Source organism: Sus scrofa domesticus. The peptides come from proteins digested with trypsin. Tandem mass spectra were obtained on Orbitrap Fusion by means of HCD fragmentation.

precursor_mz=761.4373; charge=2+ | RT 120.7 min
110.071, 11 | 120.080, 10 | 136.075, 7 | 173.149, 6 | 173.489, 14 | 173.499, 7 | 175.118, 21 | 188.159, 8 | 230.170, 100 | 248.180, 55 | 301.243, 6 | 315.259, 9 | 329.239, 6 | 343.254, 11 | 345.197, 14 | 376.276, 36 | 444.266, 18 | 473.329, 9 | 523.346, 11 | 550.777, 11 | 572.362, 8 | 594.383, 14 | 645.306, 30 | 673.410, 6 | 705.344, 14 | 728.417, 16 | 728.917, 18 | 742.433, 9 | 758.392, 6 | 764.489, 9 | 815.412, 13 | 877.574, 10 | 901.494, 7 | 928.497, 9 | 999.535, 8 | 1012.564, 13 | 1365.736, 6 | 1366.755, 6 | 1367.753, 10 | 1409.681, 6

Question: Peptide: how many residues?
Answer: The peptide has 10 residues.

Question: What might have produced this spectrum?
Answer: [+229.1629]-N[+0.9840]GQDLGIAFK[+229.1629] - very strong

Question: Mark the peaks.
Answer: 120.080 -> immonium F; 230.170 -> tag ion; 345.197 -> b1+; 376.276 -> y1+; 523.346 -> y2+; 594.383 -> y3+; 645.306 -> b4+; 758.392 -> b5+; 764.489 -> y5+; 815.412 -> b6+; 877.574 -> y6+; 928.497 -> b7+; 999.535 -> b8+

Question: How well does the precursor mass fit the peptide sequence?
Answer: Against the calculated m/z of 761.4375, the error is -0.3 ppm.

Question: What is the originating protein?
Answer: Heterogeneous nuclear ribonucleoprotein U (A0A4X1T3W7), residues 424 to 433 (shared; other genes: 12).

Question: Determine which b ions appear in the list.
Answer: b1, b4, b5, b6, b7 and b8.